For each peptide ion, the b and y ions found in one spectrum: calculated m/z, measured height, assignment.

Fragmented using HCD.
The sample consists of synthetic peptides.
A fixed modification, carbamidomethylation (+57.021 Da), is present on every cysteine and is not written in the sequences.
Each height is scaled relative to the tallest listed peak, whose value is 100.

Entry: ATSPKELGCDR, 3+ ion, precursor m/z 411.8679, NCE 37
173.092/16.6 b2
175.119/52.2 y1
225.592/1.4 y3 2+
290.146/12.7 y2
439.213/15.2 y7 2+
450.177/14.2 y3
487.740/14.3 y8 2+
507.198/76.7 y4
531.256/3.9 y9 2+
614.314/4.0 b6
620.282/75.3 y5
749.325/100.0 y6
877.420/43.4 y7
974.472/8.3 y8

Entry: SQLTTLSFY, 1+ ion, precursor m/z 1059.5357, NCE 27
182.081/4.1 y1
216.098/100.0 b2
329.150/16.3 y2
329.182/94.2 b3
416.182/18.1 y3
430.230/57.9 b4
529.266/9.0 y4
531.277/39.5 b5
630.313/14.1 y5
644.361/47.4 b6
731.393/30.0 b7
844.445/3.8 y7
878.462/8.0 b8

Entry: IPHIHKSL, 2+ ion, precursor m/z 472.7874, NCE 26
110.071/2.2 imm H
132.102/1.7 y1
211.144/7.6 b2
219.134/11.3 y2
347.229/6.4 y3
348.203/5.3 b3
363.724/10.6 b6 2+
367.719/87.3 y6 2+
407.240/16.8 b7 2+
416.245/100.0 y7 2+
461.287/2.2 b4
484.288/11.6 y4
597.372/9.8 y5
598.346/4.8 b5
726.441/5.5 b6
734.431/18.2 y6
813.473/0.9 b7
831.484/11.7 y7

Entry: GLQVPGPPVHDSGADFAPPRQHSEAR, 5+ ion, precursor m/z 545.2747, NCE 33
171.113/47.6 b2
175.119/26.5 y1
246.156/25.2 y2
299.171/88.9 b3
359.856/16.8 y9 3+
383.535/4.6 y10 3+
398.240/11.1 b4
432.558/3.0 y11 3+
462.231/5.4 y4
490.755/18.6 y8 2+
539.281/100.0 y9 2+
574.800/34.4 y10 2+
626.626/21.3 y17 3+
648.334/48.5 y11 2+
692.000/17.0 y19 3+
705.847/25.5 y12 2+
724.351/60.9 y20 3+
727.348/3.5 y6
741.366/8.8 y13 2+
743.358/40.8 y21 3+
769.877/21.2 y14 2+
775.709/16.6 y22 3+
813.393/35.6 y15 2+
870.906/37.5 y16 2+
939.435/15.9 y17 2+
982.547/4.1 b10
988.970/4.2 y18 2+
1037.496/14.4 y19 2+

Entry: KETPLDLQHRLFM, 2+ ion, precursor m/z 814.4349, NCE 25
150.058/2.5 y1
258.145/10.4 b2
359.193/49.8 b3
566.312/19.1 y4
569.329/6.8 b5
586.816/2.5 y9 2+
609.833/17.3 b10 2+
635.342/45.5 y10 2+
666.375/35.8 b11 2+
684.356/41.7 b6
685.866/100.0 y11 2+
703.371/24.6 y5
739.909/73.2 b12 2+
750.387/42.0 y12 2+
797.440/11.1 b7
831.429/19.8 y6
925.499/8.7 b8
944.513/55.3 y7
1059.540/15.3 y8
1062.558/8.1 b9
1172.625/5.3 y9
1269.677/57.0 y10
1370.725/10.3 y11
1499.767/2.7 y12

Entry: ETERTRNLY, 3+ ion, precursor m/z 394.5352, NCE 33
182.081/100.0 y1
231.098/3.5 b2
295.165/3.7 y2
387.199/21.1 b6 2+
411.733/24.9 y6 2+
444.220/23.4 b7 2+
476.254/36.6 y7 2+
500.762/3.2 b8 2+
516.241/2.5 b4
526.778/52.7 y8 2+
565.309/3.9 y4
666.357/6.5 y5

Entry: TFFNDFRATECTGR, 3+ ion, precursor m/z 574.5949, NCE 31
175.119/2.0 y1
232.140/0.5 y2
249.123/9.9 b2
333.188/0.7 y3
396.192/0.6 b3
475.727/1.2 y8 2+
493.219/2.4 y4
549.261/29.0 y9 2+
606.775/5.8 y10 2+
622.261/1.2 y5
625.262/0.2 b5
663.796/22.3 y11 2+
723.309/0.9 y6
737.331/100.0 y12 2+
794.346/1.8 y7
810.865/8.0 y13 2+

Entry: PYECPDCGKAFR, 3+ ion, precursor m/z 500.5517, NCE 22
175.119/2.4 y1
261.123/26.2 b2
261.163/1.0 y4 2+
289.674/2.0 y5 2+
322.187/1.3 y2
369.689/34.0 y6 2+
390.166/11.3 b3
427.203/1.2 y7 2+
475.729/29.0 y8 2+
521.319/1.7 y4
550.197/9.2 b4
555.745/40.8 y9 2+
578.341/4.4 y5
589.734/1.3 b10 2+
620.266/100.0 y10 2+
701.798/75.3 y11 2+
738.372/4.6 y6
762.276/10.6 b6
922.307/0.7 b7
950.451/9.7 y8
979.328/1.1 b8
1110.482/1.1 y9

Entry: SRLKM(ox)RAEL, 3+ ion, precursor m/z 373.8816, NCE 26
132.102/33.2 y1
243.163/4.5 b4 2+
244.140/20.8 b2
357.224/16.1 b3
394.732/6.9 b6 2+
430.250/10.9 b7 2+
438.752/4.7 y7 2+
485.319/12.5 b4
488.283/9.8 y4
494.771/100.0 b8 2+
635.318/15.0 y5

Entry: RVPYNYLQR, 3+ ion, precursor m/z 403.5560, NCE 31
175.119/56.2 y1
177.118/2.7 b3 2+
256.177/100.0 b2
303.178/66.9 y2
353.230/4.9 b3
416.262/56.2 y3
516.293/47.7 b4
579.325/35.5 y4
630.336/45.6 b5
693.368/14.7 y5
793.399/5.4 b6

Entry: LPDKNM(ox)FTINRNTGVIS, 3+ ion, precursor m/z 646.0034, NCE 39
106.050/78.3 y1
211.144/35.4 b2
219.134/100.0 y2
326.171/27.4 b3
358.176/6.1 b6 2+
454.266/26.3 b4
568.309/16.3 b5
673.848/8.0 b11 2+
715.344/6.2 b6
730.869/14.6 b12 2+
746.416/6.7 y7
781.393/9.7 b13 2+
809.904/47.1 b14 2+
859.438/10.4 b15 2+
860.458/17.1 y8
862.413/6.3 b7
963.460/6.1 b8
973.543/15.9 y9
1074.590/8.3 y10
1076.544/6.1 b9

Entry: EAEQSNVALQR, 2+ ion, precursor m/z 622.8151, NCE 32
175.119/21.0 y1
201.087/22.3 b2
303.178/33.5 y2
330.130/8.4 b3
416.262/38.0 y3
458.188/1.7 b4
458.254/3.2 y8 2+
487.299/100.0 y4
522.775/1.1 y9 2+
545.220/1.5 b5
586.367/31.5 y5
659.263/1.3 b6
700.410/42.9 y6
758.332/1.7 b7
787.442/92.1 y7
829.369/1.2 b8
915.501/38.4 y8
1044.543/15.1 y9
1115.580/1.4 y10